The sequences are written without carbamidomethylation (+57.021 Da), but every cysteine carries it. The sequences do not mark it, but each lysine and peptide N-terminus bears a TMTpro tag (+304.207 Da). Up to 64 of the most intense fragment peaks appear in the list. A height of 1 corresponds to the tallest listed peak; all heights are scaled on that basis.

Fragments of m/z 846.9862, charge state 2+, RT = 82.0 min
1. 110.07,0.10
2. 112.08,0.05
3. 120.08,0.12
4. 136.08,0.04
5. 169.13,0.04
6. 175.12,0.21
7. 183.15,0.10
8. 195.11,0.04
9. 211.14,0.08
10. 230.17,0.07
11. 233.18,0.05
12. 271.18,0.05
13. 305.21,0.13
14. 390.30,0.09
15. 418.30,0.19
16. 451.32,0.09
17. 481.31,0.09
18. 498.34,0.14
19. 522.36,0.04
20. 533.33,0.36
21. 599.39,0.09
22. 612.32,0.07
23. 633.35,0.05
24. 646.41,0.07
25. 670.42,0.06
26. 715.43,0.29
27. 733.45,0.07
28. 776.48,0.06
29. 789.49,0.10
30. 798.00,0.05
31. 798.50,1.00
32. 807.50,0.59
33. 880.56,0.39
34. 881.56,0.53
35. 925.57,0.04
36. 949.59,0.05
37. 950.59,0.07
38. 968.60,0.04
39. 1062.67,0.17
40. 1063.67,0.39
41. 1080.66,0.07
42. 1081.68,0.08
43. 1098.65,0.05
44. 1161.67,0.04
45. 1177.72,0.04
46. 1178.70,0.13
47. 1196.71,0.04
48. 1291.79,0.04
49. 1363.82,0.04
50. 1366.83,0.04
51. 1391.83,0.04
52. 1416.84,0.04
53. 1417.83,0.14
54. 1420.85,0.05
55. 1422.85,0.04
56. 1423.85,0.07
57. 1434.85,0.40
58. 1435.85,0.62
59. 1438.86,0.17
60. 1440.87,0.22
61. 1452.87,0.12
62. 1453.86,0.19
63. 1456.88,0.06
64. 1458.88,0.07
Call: LDLS(ph)PLATPIIR
Confidence: confident
Competing matches: none
PTMs: phosphorylation on S4
Monoisotopic mass: 1691.9548 Da
Explained intensity: 27%
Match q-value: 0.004
Protein: Cyclic AMP-dependent transcription factor ATF-2 (ATF2, P15336)
Location: 109-120
Organism: Homo sapiens
Interpreted peaks: 175.12 (y1); 498.34 (y4); 599.39 (y5); 670.42 (y6); 880.56 (y8); 418.30 (b1); 533.33 (b2); 646.41 (b3); 271.18 (y2-NH3); 481.31 (y4-NH3); 949.59 (y9-H3PO4); 1062.67 (y10-H3PO4); 715.43 (b4-H3PO4); 925.57 (b6-H3PO4); 390.30 (a1); 798.00 (precursor-H3PO4²⁺); 305.21 (cleaved tag)

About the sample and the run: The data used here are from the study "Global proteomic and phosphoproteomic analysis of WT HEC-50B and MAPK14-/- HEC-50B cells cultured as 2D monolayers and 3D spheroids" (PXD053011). Sample organism: Homo sapiens. Recorded for this sample: strain: HEC-50B; material: cells; time: 12 days culture; extract: phosphopeptides (Fe-NTA enrichment); mixed conditions: wild type and MAPK14 knockout, 2D monolayer and 3D spheroid; fraction: 1. Enzymatic digestion was performed using trypsin. Fragmentation: HCD; instrument: Orbitrap Exploris 480.